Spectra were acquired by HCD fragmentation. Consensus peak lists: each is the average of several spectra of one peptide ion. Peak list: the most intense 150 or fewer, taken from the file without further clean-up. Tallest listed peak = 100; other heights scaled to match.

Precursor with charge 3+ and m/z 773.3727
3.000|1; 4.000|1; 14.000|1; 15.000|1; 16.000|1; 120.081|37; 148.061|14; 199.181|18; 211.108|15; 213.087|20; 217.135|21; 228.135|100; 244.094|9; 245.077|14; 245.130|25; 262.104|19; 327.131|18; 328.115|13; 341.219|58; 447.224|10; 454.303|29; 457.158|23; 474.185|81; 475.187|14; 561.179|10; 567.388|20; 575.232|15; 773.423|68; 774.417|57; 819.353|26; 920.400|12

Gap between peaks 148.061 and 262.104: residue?
Subtraction gives 114.043, which matches the residue mass of asparagine (N) (114.043).

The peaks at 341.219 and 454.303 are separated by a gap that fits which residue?
Delta = 113.084; match: leucine or isoleucine (L/I) (residue mass 113.084).

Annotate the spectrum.
* 120.08 = imm. F
* 148.06 = y1
* 211.11 = b2-NH3
* 213.09 = int PD
* 217.14 = int PF-CO
* 228.14 = b2
* 244.09 = y2-H2O
* 245.08 = y2-NH3
* 245.13 = int PF
* 262.10 = y2
* 327.13 = int PDN
* 341.22 = b3
* 447.22 = int TPFT
* 454.30 = b4
* 457.16 = y4-NH3
* 474.19 = y4
* 475.19 = y4 isotope
* 567.39 = b5
* 575.23 = y5
* 819.35 = y7
* 920.40 = y8

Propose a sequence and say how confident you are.
VQILLSDNEDASLTPFTPDNE
How sure: confident
Runners-up: nothing close

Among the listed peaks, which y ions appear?
y1, y2, y4, y5, y7 and y8.